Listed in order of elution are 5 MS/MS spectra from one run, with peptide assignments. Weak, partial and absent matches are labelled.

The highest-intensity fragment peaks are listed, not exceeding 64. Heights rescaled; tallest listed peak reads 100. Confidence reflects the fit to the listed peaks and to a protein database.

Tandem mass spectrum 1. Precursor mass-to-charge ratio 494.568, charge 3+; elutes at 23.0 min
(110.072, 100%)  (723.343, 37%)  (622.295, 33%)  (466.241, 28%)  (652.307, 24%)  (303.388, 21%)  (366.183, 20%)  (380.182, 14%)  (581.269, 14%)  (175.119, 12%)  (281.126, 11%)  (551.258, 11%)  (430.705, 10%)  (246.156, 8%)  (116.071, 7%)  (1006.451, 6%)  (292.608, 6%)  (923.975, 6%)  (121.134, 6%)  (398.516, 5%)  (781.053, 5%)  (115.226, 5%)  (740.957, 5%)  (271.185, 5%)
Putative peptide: HE(me)QAAAHAADGYAR (confidence 0.90)
Matched intensity: 76%
Fragment ions:
(110.072, 100%)(Imm-H)  (723.343, 37%)(y(7))  (622.295, 33%)(b(6))  (466.241, 28%)(y(4))  (652.307, 24%)(y(6))  (303.388, 21%)(unknown)  (366.183, 20%)(unknown)  (380.182, 14%)(b(7)++)  (581.269, 14%)(y(5))  (175.119, 12%)(y(1))  (281.126, 11%)(b(2))  (551.258, 11%)(b(5))  (430.705, 10%)(y(8)++)  (246.156, 8%)(y(2))  (116.071, 7%)(unknown)  (1006.451, 6%)(unknown)  (292.608, 6%)(unknown)  (923.975, 6%)(unknown)  (121.134, 6%)(unknown)  (398.516, 5%)(unknown)  (781.053, 5%)(unknown)  (115.226, 5%)(unknown)  (740.957, 5%)(unknown)  (271.185, 5%)(unknown)

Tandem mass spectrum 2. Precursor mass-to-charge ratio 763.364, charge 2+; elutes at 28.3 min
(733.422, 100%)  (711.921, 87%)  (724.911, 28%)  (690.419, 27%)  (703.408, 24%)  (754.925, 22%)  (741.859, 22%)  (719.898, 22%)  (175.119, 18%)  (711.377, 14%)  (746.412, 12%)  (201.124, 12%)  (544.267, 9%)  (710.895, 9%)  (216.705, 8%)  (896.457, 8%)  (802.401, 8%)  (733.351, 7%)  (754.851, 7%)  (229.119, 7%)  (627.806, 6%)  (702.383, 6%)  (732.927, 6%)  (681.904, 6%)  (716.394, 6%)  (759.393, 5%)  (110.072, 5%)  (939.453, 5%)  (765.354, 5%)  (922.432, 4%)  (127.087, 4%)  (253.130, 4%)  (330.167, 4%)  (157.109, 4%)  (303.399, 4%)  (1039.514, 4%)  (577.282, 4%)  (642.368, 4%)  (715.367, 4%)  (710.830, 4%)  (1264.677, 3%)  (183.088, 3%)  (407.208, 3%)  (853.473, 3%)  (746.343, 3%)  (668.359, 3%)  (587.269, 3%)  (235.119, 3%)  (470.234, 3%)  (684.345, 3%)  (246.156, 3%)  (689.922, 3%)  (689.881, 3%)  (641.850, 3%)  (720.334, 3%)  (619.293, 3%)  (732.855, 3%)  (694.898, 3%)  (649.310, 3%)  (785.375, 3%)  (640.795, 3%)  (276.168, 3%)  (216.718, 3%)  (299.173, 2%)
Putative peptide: DLTNE(cam)HSKHMTR (confidence 0.35) / another sequence or form (confidence 0.65)
Fragment ions:
(733.422, 100%)(unknown)  (711.921, 87%)(unknown)  (724.911, 28%)(unknown)  (690.419, 27%)(unknown)  (703.408, 24%)(unknown)  (754.925, 22%)(unknown)  (741.859, 22%)(unknown)  (719.898, 22%)(unknown)  (175.119, 18%)(y(1))  (711.377, 14%)(unknown)  (746.412, 12%)(unknown)  (201.124, 12%)(a(2))  (544.267, 9%)(y(4))  (710.895, 9%)(unknown)  (216.705, 8%)(unknown)  (896.457, 8%)(y(7))  (802.401, 8%)(unknown)  (733.351, 7%)(unknown)  (754.851, 7%)(p-NH3++)  (229.119, 7%)(b(2))  (627.806, 6%)(unknown)  (702.383, 6%)(unknown)  (732.927, 6%)(unknown)  (681.904, 6%)(unknown)  (716.394, 6%)(unknown)  (759.393, 5%)(y(6))  (110.072, 5%)(Imm-H)  (939.453, 5%)(unknown)  (765.354, 5%)(unknown)  (922.432, 4%)(unknown)  (127.087, 4%)(unknown)  (253.130, 4%)(unknown)  (330.167, 4%)(b(3))  (157.109, 4%)(y(1)-H2O)  (303.399, 4%)(unknown)  (1039.514, 4%)(unknown)  (577.282, 4%)(unknown)  (642.368, 4%)(unknown)  (715.367, 4%)(unknown)  (710.830, 4%)(unknown)  (1264.677, 3%)(unknown)  (183.088, 3%)(unknown)  (407.208, 3%)(y(3))  (853.473, 3%)(unknown)  (746.343, 3%)(unknown)  (668.359, 3%)(unknown)  (587.269, 3%)(unknown)  (235.119, 3%)(unknown)  (470.234, 3%)(unknown)  (684.345, 3%)(unknown)  (246.156, 3%)(unknown)  (689.922, 3%)(unknown)  (689.881, 3%)(unknown)  (641.850, 3%)(unknown)  (720.334, 3%)(unknown)  (619.293, 3%)(unknown)  (732.855, 3%)(unknown)  (694.898, 3%)(unknown)  (649.310, 3%)(y(10)++)  (785.375, 3%)(unknown)  (640.795, 3%)(y(10)-NH3++)  (276.168, 3%)(y(2))  (216.718, 3%)(unknown)  (299.173, 2%)(unknown)

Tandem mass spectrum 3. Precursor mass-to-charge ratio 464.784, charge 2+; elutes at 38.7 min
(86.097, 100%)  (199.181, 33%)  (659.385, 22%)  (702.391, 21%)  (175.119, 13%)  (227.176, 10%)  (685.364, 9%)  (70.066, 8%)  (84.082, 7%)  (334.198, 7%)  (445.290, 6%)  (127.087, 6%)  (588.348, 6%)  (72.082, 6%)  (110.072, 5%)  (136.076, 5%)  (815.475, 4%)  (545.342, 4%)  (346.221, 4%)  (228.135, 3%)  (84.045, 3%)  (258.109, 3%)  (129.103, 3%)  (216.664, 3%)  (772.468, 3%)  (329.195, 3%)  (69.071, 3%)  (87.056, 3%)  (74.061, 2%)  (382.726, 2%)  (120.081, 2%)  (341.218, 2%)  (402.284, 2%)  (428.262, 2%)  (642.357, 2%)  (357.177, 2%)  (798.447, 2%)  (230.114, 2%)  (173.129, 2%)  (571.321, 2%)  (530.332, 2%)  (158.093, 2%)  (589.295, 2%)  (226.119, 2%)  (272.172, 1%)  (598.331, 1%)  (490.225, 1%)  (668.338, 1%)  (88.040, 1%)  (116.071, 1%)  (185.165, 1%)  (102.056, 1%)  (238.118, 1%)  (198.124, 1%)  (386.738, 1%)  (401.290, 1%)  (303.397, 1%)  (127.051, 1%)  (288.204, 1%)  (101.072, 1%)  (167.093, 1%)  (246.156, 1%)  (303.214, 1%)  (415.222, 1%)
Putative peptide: ILNE(cam)VKR (confidence 0.90)
Matched intensity: 63% | Protein match: LL-diaminopimelate aminotransferase (dapL, Q6LX26)
Fragment ions:
(86.097, 100%)(Imm-L/I)  (199.181, 33%)(a(2))  (659.385, 22%)(unknown)  (702.391, 21%)(y(5))  (175.119, 13%)(y(1))  (227.176, 10%)(b(2))  (685.364, 9%)(y(5)-NH3)  (70.066, 8%)(unknown)  (84.082, 7%)(Imm-K-NH3)  (334.198, 7%)(unknown)  (445.290, 6%)(unknown)  (127.087, 6%)(unknown)  (588.348, 6%)(y(4))  (72.082, 6%)(Imm-V)  (110.072, 5%)(unknown)  (136.076, 5%)(unknown)  (815.475, 4%)(y(6))  (545.342, 4%)(unknown)  (346.221, 4%)(unknown)  (228.135, 3%)(internal LN)  (84.045, 3%)(unknown)  (258.109, 3%)(unknown)  (129.103, 3%)(unknown)  (216.664, 3%)(unknown)  (772.468, 3%)(unknown)  (329.195, 3%)(unknown)  (69.071, 3%)(unknown)  (87.056, 3%)(Imm-N)  (74.061, 2%)(unknown)  (382.726, 2%)(unknown)  (120.081, 2%)(unknown)  (341.218, 2%)(b(3))  (402.284, 2%)(y(3))  (428.262, 2%)(unknown)  (642.357, 2%)(unknown)  (357.177, 2%)(unknown)  (798.447, 2%)(y(6)-NH3)  (230.114, 2%)(unknown)  (173.129, 2%)(unknown)  (571.321, 2%)(y(4)-NH3)  (530.332, 2%)(unknown)  (158.093, 2%)(y(1)-NH3)  (589.295, 2%)(unknown)  (226.119, 2%)(unknown)  (272.172, 1%)(unknown)  (598.331, 1%)(unknown)  (490.225, 1%)(unknown)  (668.338, 1%)(unknown)  (88.040, 1%)(unknown)  (116.071, 1%)(unknown)  (185.165, 1%)(unknown)  (102.056, 1%)(unknown)  (238.118, 1%)(unknown)  (198.124, 1%)(unknown)  (386.738, 1%)(unknown)  (401.290, 1%)(unknown)  (303.397, 1%)(unknown)  (127.051, 1%)(unknown)  (288.204, 1%)(unknown)  (101.072, 1%)(unknown)  (167.093, 1%)(unknown)  (246.156, 1%)(unknown)  (303.214, 1%)(y(2))  (415.222, 1%)(unknown)

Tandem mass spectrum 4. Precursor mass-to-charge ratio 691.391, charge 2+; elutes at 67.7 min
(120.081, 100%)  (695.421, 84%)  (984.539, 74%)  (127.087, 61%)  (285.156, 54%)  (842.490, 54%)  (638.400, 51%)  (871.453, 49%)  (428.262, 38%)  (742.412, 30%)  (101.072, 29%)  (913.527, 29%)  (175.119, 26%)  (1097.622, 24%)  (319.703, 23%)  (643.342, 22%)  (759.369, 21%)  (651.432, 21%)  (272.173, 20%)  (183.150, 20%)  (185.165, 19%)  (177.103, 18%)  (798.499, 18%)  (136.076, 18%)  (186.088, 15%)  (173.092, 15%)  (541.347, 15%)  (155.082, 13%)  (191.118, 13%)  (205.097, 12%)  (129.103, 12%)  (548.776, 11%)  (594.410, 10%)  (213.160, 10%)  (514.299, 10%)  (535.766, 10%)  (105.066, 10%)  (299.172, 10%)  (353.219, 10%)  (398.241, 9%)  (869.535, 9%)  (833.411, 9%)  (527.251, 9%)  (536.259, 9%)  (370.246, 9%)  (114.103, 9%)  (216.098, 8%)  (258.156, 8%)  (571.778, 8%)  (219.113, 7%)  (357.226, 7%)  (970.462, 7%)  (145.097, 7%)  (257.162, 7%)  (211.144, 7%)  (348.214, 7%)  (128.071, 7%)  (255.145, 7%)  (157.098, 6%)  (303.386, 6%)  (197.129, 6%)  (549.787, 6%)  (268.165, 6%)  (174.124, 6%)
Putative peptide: VGQILEVEE(me)VPR (confidence 0.85) / another sequence or form (confidence 0.15)
Matched intensity: 32% | Protein match: Methionine--tRNA ligase (metG, Q6M0E5)
Fragment ions:
(120.081, 100%)(unknown)  (695.421, 84%)(unknown)  (984.539, 74%)(y(8))  (127.087, 61%)(unknown)  (285.156, 54%)(b(3))  (842.490, 54%)(unknown)  (638.400, 51%)(unknown)  (871.453, 49%)(y(7))  (428.262, 38%)(unknown)  (742.412, 30%)(y(6))  (101.072, 29%)(Imm-Q)  (913.527, 29%)(unknown)  (175.119, 26%)(y(1))  (1097.622, 24%)(y(9))  (319.703, 23%)(unknown)  (643.342, 22%)(y(5))  (759.369, 21%)(unknown)  (651.432, 21%)(unknown)  (272.173, 20%)(y(2))  (183.150, 20%)(unknown)  (185.165, 19%)(unknown)  (177.103, 18%)(unknown)  (798.499, 18%)(unknown)  (136.076, 18%)(unknown)  (186.088, 15%)(unknown)  (173.092, 15%)(unknown)  (541.347, 15%)(unknown)  (155.082, 13%)(unknown)  (191.118, 13%)(unknown)  (205.097, 12%)(unknown)  (129.103, 12%)(a(2))  (548.776, 11%)(unknown)  (594.410, 10%)(unknown)  (213.160, 10%)(unknown)  (514.299, 10%)(y(4))  (535.766, 10%)(unknown)  (105.066, 10%)(unknown)  (299.172, 10%)(internal GQI)  (353.219, 10%)(unknown)  (398.241, 9%)(b(4))  (869.535, 9%)(unknown)  (833.411, 9%)(unknown)  (527.251, 9%)(unknown)  (536.259, 9%)(unknown)  (370.246, 9%)(a(4))  (114.103, 9%)(unknown)  (216.098, 8%)(unknown)  (258.156, 8%)(unknown)  (571.778, 8%)(unknown)  (219.113, 7%)(unknown)  (357.226, 7%)(unknown)  (970.462, 7%)(unknown)  (145.097, 7%)(unknown)  (257.162, 7%)(a(3))  (211.144, 7%)(unknown)  (348.214, 7%)(unknown)  (128.071, 7%)(unknown)  (255.145, 7%)(y(2)-NH3)  (157.098, 6%)(b(2))  (303.386, 6%)(unknown)  (197.129, 6%)(unknown)  (549.787, 6%)(unknown)  (268.165, 6%)(unknown)  (174.124, 6%)(unknown)

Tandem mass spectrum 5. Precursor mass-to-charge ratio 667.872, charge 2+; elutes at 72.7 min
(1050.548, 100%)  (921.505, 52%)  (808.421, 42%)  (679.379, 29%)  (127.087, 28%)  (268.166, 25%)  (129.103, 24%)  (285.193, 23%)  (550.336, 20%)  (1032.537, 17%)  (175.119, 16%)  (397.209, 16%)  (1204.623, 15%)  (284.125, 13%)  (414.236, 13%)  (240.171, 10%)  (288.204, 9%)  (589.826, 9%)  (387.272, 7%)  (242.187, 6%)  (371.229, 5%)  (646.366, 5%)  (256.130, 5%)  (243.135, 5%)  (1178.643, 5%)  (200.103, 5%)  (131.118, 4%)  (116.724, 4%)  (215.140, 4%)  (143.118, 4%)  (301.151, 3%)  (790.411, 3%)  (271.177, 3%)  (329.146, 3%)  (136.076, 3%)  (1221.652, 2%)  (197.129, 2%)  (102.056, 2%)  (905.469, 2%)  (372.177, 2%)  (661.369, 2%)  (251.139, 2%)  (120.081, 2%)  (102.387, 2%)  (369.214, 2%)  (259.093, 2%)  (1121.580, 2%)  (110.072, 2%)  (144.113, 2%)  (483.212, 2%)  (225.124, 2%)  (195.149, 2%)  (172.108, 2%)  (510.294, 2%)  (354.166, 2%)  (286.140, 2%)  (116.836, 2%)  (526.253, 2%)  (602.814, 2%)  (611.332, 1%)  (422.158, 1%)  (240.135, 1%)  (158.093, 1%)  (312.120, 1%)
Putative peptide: IK(carb)ELEEYVLR (confidence 0.80) / (carb)-IKELEEYVLR (confidence 0.05)
Protein match: Type 2 DNA topoisomerase 6 subunit B (top6B, A0A2L1C7T4)
Fragment ions (first sequence):
(1050.548, 100%)(y(8))  (921.505, 52%)(y(7))  (808.421, 42%)(y(6))  (679.379, 29%)(y(5))  (127.087, 28%)(unknown)  (268.166, 25%)(b(2)-NH3)  (129.103, 24%)(unknown)  (285.193, 23%)(b(2))  (550.336, 20%)(y(4))  (1032.537, 17%)(y(8)-H2O)  (175.119, 16%)(y(1))  (397.209, 16%)(b(3)-NH3)  (1204.623, 15%)(y(9)-NH3)  (284.125, 13%)(unknown)  (414.236, 13%)(b(3))  (240.171, 10%)(unknown)  (288.204, 9%)(y(2))  (589.826, 9%)(unknown)  (387.272, 7%)(y(3))  (242.187, 6%)(unknown)  (371.229, 5%)(unknown)  (646.366, 5%)(unknown)  (256.130, 5%)(unknown)  (243.135, 5%)(internal EL)  (1178.643, 5%)(unknown)  (200.103, 5%)(unknown)  (131.118, 4%)(unknown)  (116.724, 4%)(unknown)  (215.140, 4%)(internal EL-CO)  (143.118, 4%)(unknown)  (301.151, 3%)(internal K(carb)E)  (790.411, 3%)(y(6)-H2O)  (271.177, 3%)(y(2)-NH3)  (329.146, 3%)(unknown)  (136.076, 3%)(Imm-Y)  (1221.652, 2%)(y(9))  (197.129, 2%)(unknown)  (102.056, 2%)(Imm-E)  (905.469, 2%)(unknown)  (372.177, 2%)(internal ELE)  (661.369, 2%)(y(5)-H2O)  (251.139, 2%)(unknown)  (120.081, 2%)(unknown)  (102.387, 2%)(unknown)  (369.214, 2%)(unknown)  (259.093, 2%)(internal EE)  (1121.580, 2%)(unknown)  (110.072, 2%)(unknown)  (144.113, 2%)(unknown)  (483.212, 2%)(unknown)  (225.124, 2%)(internal EL-H2O)  (195.149, 2%)(unknown)  (172.108, 2%)(unknown)  (510.294, 2%)(b(4)-NH3)  (354.166, 2%)(internal ELE-H2O)  (286.140, 2%)(unknown)  (116.836, 2%)(unknown)  (526.253, 2%)(unknown)  (602.814, 2%)(y(9)-NH3++)  (611.332, 1%)(y(9)++)  (422.158, 1%)(internal EEY)  (240.135, 1%)(unknown)  (158.093, 1%)(y(1)-NH3)  (312.120, 1%)(unknown)

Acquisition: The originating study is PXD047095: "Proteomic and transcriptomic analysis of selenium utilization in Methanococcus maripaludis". The sample analysed here came from Methanococcus maripaludis. Sample conditions: strain: JJ (DSM 2067); genome: CP026606; material: cells; medium: McSe medium. The peptides result from digestion with trypsin. Note that the data were acquired on Q Exactive with HCD fragmentation.